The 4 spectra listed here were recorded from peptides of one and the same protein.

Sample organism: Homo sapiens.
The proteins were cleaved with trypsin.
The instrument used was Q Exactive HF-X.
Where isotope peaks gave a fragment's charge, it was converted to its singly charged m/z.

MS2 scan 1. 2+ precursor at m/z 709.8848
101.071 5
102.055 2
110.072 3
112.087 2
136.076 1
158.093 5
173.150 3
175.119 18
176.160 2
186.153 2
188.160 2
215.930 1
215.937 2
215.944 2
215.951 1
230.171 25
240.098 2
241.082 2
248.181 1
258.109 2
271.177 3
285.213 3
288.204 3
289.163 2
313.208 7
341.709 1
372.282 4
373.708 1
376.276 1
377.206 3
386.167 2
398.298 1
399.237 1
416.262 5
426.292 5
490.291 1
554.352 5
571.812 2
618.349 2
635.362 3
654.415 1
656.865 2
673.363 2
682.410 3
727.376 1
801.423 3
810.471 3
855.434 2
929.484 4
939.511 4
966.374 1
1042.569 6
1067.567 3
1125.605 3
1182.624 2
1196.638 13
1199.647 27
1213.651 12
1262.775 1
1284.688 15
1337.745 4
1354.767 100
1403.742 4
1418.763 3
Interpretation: (+229.16)-M(+15.99)LQQQEQLR, almost certain
Explained peaks:
230.171 tag ion
175.119 y1
1042.569 y8
554.352 b3-CH4SO
426.292 b2-CH4SO
416.262 y3
158.093 y1-NH3
101.071 imm(Q)
939.511 b6-CH4SO
929.484 y7
288.204 y2
682.410 b4-CH4SO
1418.763 parent
810.471 b5-CH4SO
1067.567 b7-CH4SO
377.206 b1
801.423 y6
271.177 y2-NH3
112.087 imm(R-NH3)
618.349 b3
102.055 imm(E)
673.363 y5
399.237 y3-NH3
490.291 b2

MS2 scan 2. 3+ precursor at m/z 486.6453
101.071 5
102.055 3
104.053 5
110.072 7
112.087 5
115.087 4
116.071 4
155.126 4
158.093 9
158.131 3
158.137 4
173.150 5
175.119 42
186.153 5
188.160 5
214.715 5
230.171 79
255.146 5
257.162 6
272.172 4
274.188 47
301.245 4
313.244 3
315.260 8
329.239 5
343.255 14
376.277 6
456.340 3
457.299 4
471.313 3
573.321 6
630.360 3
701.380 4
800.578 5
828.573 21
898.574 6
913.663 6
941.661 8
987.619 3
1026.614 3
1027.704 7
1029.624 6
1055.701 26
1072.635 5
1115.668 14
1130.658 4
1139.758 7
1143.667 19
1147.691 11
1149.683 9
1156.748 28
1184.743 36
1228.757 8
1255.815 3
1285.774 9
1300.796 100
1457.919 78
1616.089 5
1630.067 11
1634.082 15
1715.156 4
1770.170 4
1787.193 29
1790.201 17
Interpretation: (+229.16)-LQK(+229.16)LNEVR, almost certain
Explained peaks:
230.171 tag ion
1457.919 parent
274.188 y2
175.119 y1
1184.743 b6
1156.748 a6
1055.701 b5
828.573 b3
343.255 b1
1115.668 y7
158.093 y1-NH3
941.661 b4
315.260 a1
1027.704 a5
913.663 a4
257.162 y2-NH3
112.087 imm(R-NH3)
101.071 imm(Q)
800.578 a3
471.313 b2
630.360 y5
102.055 imm(E)
987.619 y6

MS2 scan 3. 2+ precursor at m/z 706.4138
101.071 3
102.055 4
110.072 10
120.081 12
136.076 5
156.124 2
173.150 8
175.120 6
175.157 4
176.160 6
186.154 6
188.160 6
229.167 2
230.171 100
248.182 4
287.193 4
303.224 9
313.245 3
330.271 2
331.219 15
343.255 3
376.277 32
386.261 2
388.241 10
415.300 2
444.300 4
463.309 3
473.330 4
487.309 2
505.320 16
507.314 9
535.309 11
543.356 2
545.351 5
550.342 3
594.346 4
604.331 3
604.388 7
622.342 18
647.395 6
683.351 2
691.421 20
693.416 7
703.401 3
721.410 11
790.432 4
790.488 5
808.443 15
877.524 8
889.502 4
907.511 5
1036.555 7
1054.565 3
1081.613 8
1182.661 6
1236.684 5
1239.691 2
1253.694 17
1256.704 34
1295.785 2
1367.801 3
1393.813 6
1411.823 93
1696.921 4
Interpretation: (+229.16)-TGFSVSVEK(+229.16), almost certain
Explained peaks:
230.171 tag ion
1411.823 parent
376.277 y1
691.421 y4
622.342 b4
505.320 y2
331.219 b1
808.443 b6
120.081 imm(F)
535.309 b3
721.410 b5
388.241 b2
507.314 a3
303.224 a1
877.524 y6
1081.613 y8
693.416 a5
1036.555 b8
604.388 y3
790.488 y5
907.511 b7
594.346 a4
889.502 b7-H2O
102.055 imm(E)
790.432 b6-H2O
703.401 b5-H2O
604.331 b4-H2O
487.309 y2-H2O

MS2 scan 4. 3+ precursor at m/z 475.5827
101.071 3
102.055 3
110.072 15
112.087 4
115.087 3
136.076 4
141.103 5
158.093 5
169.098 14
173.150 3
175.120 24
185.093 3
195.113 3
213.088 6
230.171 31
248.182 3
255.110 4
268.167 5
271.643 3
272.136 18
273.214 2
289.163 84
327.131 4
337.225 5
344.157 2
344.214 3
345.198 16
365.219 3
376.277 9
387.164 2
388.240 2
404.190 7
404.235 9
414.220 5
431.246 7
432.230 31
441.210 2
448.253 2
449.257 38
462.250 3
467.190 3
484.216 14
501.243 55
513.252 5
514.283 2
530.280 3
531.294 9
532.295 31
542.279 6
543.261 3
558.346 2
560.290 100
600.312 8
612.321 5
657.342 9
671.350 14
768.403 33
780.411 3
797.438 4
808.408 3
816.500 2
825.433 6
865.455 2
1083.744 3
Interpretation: (+229.16)-DSQPPAVPDNR, almost certain
Explained peaks:
560.290 b3
289.163 y2
501.243 y4
768.403 y7
532.295 a3
230.171 tag ion
432.230 b2
175.120 y1
272.136 y2-NH3
345.198 b1
169.098 int PA
671.350 y6
484.216 y4-NH3
404.235 a2
657.342 b4
600.312 y5
404.190 y3
825.433 b6
213.088 int PD
542.279 b3-H2O
414.220 b2-H2O
158.093 y1-NH3
141.103 int PA-CO
268.167 int PAV
112.087 imm(R-NH3)
797.438 a6
327.131 int PDN
195.113 int PP
808.408 b6-NH3
101.071 imm(Q)
543.261 b3-NH3
365.219 int PPAV
185.093 int PD-CO
387.164 y3-NH3
865.455 y8

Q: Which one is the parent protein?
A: Pericentriolar material 1 protein (PCM1, Q15154).